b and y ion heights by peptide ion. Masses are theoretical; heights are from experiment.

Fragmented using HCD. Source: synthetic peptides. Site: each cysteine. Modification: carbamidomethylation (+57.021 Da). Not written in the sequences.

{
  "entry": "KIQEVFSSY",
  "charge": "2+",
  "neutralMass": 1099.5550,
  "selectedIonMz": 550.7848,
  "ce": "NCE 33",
  "msms": [[182.08, 1.000, "y1"], [242.19, 0.022, "b2"], [269.11, 0.510, "y2"], [356.15, 0.053, "y3"], [370.24, 0.060, "b3"], [373.22, 0.006, "b6(2+)"], [416.73, 0.010, "b7(2+)"], [460.25, 0.037, "b8(2+)"], [499.29, 0.123, "b4"], [503.21, 0.017, "y4"], [598.36, 0.350, "b5"], [745.42, 0.167, "b6"], [832.46, 0.098, "b7"], [859.38, 0.087, "y7"], [919.49, 0.083, "b8"]]
}

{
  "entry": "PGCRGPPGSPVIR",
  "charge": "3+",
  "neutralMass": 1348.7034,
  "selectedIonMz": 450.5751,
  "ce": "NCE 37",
  "msms": [[155.08, 0.101, "b2"], [175.12, 0.495, "y1"], [236.11, 0.058, "b4(2+)"], [242.67, 0.147, "y4(2+)"], [264.62, 0.518, "b5(2+)"], [288.20, 0.148, "y2"], [313.15, 0.185, "b6(2+)"], [315.11, 0.016, "b3"], [361.67, 0.035, "b7(2+)"], [363.22, 0.036, "y7(2+)"], [387.27, 0.186, "y3"], [390.18, 0.030, "b8(2+)"], [411.75, 0.048, "y8(2+)"], [433.70, 0.085, "b9(2+)"], [471.21, 0.061, "b4"], [482.23, 0.031, "b10(2+)"], [484.32, 0.480, "y4"], [518.31, 0.026, "y10(2+)"], [528.23, 0.267, "b5"], [571.36, 0.110, "y5"], [598.32, 0.142, "y11(2+)"], [625.29, 0.049, "b6"], [626.83, 1.000, "y12(2+)"], [628.38, 0.309, "y6"], [725.43, 0.464, "y7"], [779.36, 0.069, "b8"], [822.48, 0.098, "y8"], [866.39, 0.053, "b9"], [879.50, 0.179, "y9"]]
}

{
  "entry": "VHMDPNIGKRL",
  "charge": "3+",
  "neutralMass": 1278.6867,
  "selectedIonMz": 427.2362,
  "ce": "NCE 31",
  "msms": [[132.10, 0.080, "y1"], [237.13, 0.490, "b2"], [288.20, 0.031, "y2"], [293.71, 0.065, "y5(2+)"], [350.73, 0.037, "y6(2+)"], [368.18, 0.108, "b3"], [399.25, 0.524, "y7(2+)"], [416.30, 0.073, "y3"], [456.77, 0.049, "y8(2+)"], [473.32, 1.000, "y4"], [483.20, 0.448, "b4"], [522.29, 0.091, "y9(2+)"], [580.25, 0.051, "b5"], [586.40, 0.361, "y5"], [590.82, 0.045, "y10(2+)"], [694.30, 0.198, "b6"], [700.45, 0.180, "y6"], [797.50, 0.235, "y7"], [912.53, 0.065, "y8"]]
}

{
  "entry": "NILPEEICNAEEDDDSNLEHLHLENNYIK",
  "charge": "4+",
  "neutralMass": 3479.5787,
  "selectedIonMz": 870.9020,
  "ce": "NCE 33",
  "msms": [[147.11, 0.080, "y1"], [228.13, 1.000, "b2"], [260.20, 0.086, "y2"], [326.18, 0.015, "y5(2+)"], [341.22, 0.407, "b3"], [423.26, 0.046, "y3"], [438.27, 0.009, "b4"], [515.77, 0.012, "y8(2+)"], [537.30, 0.030, "y4"], [567.31, 0.007, "b5"], [572.31, 0.009, "y9(2+)"], [640.84, 0.044, "y10(2+)"], [651.35, 0.091, "y5"], [696.36, 0.087, "b6"], [705.36, 0.028, "y11(2+)"], [733.34, 0.010, "y18(3+)"], [761.90, 0.029, "y12(2+)"], [780.39, 0.079, "y6"], [809.44, 0.027, "b7"], [818.93, 0.028, "y13(2+)"], [862.44, 0.093, "y14(2+)"], [891.39, 0.017, "y22(3+)"], [893.47, 0.080, "y7"], [919.96, 0.055, "y15(2+)"], [969.47, 0.028, "b8"], [977.47, 0.074, "y16(2+)"], [1030.53, 0.128, "y8"], [1034.98, 0.097, "y17(2+)"], [1047.46, 0.060, "y26(3+)"], [1083.51, 0.014, "b9"], [1099.50, 0.108, "y18(2+)"], [1143.62, 0.051, "y9"], [1154.55, 0.011, "b10"], [1164.02, 0.101, "y19(2+)"], [1169.49, 0.010, "b20(2+)"], [1199.54, 0.061, "y20(2+)"], [1256.56, 0.044, "y21(2+)"], [1280.67, 0.054, "y10"], [1336.58, 0.064, "y22(2+)"], [1393.12, 0.022, "y23(2+)"], [1409.72, 0.032, "y11"], [1457.64, 0.014, "y24(2+)"], [1723.88, 0.009, "y14"]]
}

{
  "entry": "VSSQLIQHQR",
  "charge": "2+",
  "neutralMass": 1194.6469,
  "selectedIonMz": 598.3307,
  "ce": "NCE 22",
  "msms": [[175.12, 0.177, "y1"], [187.11, 0.118, "b2"], [303.18, 0.320, "y2"], [397.74, 0.028, "y6(2+)"], [402.20, 0.110, "b4"], [440.24, 0.385, "y3"], [461.76, 0.150, "y7(2+)"], [505.28, 1.000, "y8(2+)"], [511.27, 0.018, "b9(2+)"], [515.28, 0.276, "b5"], [548.80, 0.708, "y9(2+)"], [568.30, 0.700, "y4"], [628.37, 0.169, "b6"], [681.38, 0.625, "y5"], [756.43, 0.096, "b7"], [794.46, 0.286, "y6"], [893.48, 0.160, "b8"], [922.52, 0.054, "y7"], [1009.55, 0.109, "y8"], [1021.54, 0.080, "b9"], [1096.59, 0.027, "y9"]]
}

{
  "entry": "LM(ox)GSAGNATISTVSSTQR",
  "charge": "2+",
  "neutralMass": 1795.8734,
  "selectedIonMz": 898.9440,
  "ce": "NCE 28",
  "msms": [[175.12, 0.073, "y1"], [261.13, 0.174, "b2"], [303.18, 0.049, "y2"], [318.15, 0.110, "b3"], [404.23, 0.070, "y3"], [405.18, 0.083, "b4"], [476.22, 0.073, "b5"], [491.26, 0.153, "y4"], [533.24, 0.026, "b6"], [578.29, 0.452, "y5"], [647.28, 0.072, "b7"], [677.36, 0.177, "y6"], [718.32, 0.098, "b8"], [768.88, 0.057, "y16(2+)"], [778.41, 0.201, "y7"], [819.37, 0.058, "b9"], [842.40, 0.074, "y17(2+)"], [865.44, 1.000, "y8"], [932.45, 0.057, "b10"], [978.52, 0.427, "y9"], [1019.48, 0.023, "b11"], [1079.57, 0.615, "y10"], [1150.61, 0.382, "y11"], [1219.60, 0.027, "b13"], [1264.65, 0.218, "y12"], [1321.67, 0.475, "y13"], [1392.71, 0.260, "y14"], [1479.74, 0.097, "y15"], [1536.76, 0.330, "y16"]]
}

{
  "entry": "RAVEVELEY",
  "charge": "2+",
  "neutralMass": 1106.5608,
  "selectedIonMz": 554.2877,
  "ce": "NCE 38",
  "msms": [[182.08, 0.795, "y1"], [311.12, 0.015, "y2"], [327.21, 0.020, "b3"], [456.26, 0.215, "b4"], [555.32, 0.203, "b5"], [684.37, 1.000, "b6"], [797.45, 0.254, "b7"], [926.49, 0.214, "b8"]]
}

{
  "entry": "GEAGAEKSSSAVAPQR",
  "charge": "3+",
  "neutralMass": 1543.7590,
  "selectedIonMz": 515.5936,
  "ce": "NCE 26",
  "msms": [[187.07, 0.663, "b2"], [200.62, 0.154, "y3(2+)"], [236.14, 0.100, "y4(2+)"], [258.11, 0.128, "b3"], [400.23, 0.682, "y3"], [471.27, 0.521, "y4"], [488.22, 0.173, "b11(2+)"], [570.34, 0.338, "y5"], [580.31, 0.087, "y11(2+)"], [615.83, 0.135, "y12(2+)"], [644.34, 0.586, "y13(2+)"], [679.85, 1.000, "y14(2+)"], [904.40, 0.092, "b10"], [975.44, 0.224, "b11"]]
}

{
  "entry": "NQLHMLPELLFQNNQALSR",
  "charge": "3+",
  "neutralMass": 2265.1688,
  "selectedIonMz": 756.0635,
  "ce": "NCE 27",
  "msms": [[175.12, 0.212, "y1"], [243.11, 0.208, "b2"], [262.15, 0.269, "y2"], [375.24, 0.184, "y3"], [417.72, 0.102, "b7(2+)"], [446.27, 0.327, "y4"], [482.24, 0.277, "b8(2+)"], [538.78, 0.588, "b9(2+)"], [539.28, 0.496, "y9(2+)"], [574.33, 0.223, "y5"], [595.32, 0.238, "b10(2+)"], [595.82, 0.151, "y10(2+)"], [688.37, 0.350, "y6"], [737.38, 0.701, "b6"], [802.42, 0.674, "y7"], [930.48, 0.737, "y8"], [963.47, 0.363, "b8"], [1076.56, 0.497, "b9"], [1076.57, 0.497, "y18(2+)"], [1077.54, 1.000, "y9"], [1189.64, 0.294, "b10"], [1190.63, 0.331, "y10"], [1336.71, 0.165, "b11"]]
}

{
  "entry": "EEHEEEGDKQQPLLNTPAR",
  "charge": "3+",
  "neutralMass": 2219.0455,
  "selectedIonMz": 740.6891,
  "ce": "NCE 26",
  "msms": [[175.12, 0.029, "y1"], [246.16, 0.004, "y2"], [259.09, 0.020, "b2"], [343.21, 0.067, "y3"], [392.74, 0.005, "y7(2+)"], [396.15, 0.127, "b3"], [441.26, 0.261, "y8(2+)"], [444.26, 0.073, "y4"], [505.29, 0.021, "y9(2+)"], [525.19, 0.091, "b4"], [542.21, 0.011, "b9(2+)"], [558.30, 0.204, "y5"], [569.32, 0.022, "y10(2+)"], [606.24, 0.120, "b10(2+)"], [633.37, 0.072, "y11(2+)"], [654.24, 0.078, "b5"], [670.27, 0.333, "b11(2+)"], [671.38, 0.229, "y6"], [690.88, 0.011, "y12(2+)"], [718.80, 0.038, "b12(2+)"], [719.39, 0.084, "y13(2+)"], [775.34, 0.059, "b13(2+)"], [783.28, 0.079, "b6"], [783.92, 0.087, "y14(2+)"], [784.47, 0.069, "y7"], [831.88, 0.054, "b14(2+)"], [840.30, 0.010, "b7"], [848.44, 0.137, "y15(2+)"], [881.52, 1.000, "y8"], [888.91, 0.013, "b15(2+)"], [912.96, 0.148, "y16(2+)"], [939.43, 0.014, "b16(2+)"], [955.33, 0.097, "b8"], [981.49, 0.050, "y17(2+)"], [1009.58, 0.130, "y9"], [1023.47, 0.003, "b18(2+)"], [1083.42, 0.068, "b9"], [1137.64, 0.031, "y10"], [1211.48, 0.031, "b10"], [1339.54, 0.063, "b11"]]
}

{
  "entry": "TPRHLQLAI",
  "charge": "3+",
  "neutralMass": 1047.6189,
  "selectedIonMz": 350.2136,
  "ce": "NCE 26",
  "msms": [[132.10, 0.173, "y1"], [203.14, 0.021, "y2"], [246.64, 0.011, "b4(2+)"], [303.18, 0.037, "b5(2+)"], [355.21, 0.007, "b3"], [367.21, 1.000, "b6(2+)"], [423.75, 0.321, "b7(2+)"], [444.28, 0.005, "y4"], [459.27, 0.083, "b8(2+)"], [492.27, 0.084, "b4"], [605.35, 0.141, "b5"], [733.41, 0.151, "b6"], [846.49, 0.010, "b7"]]
}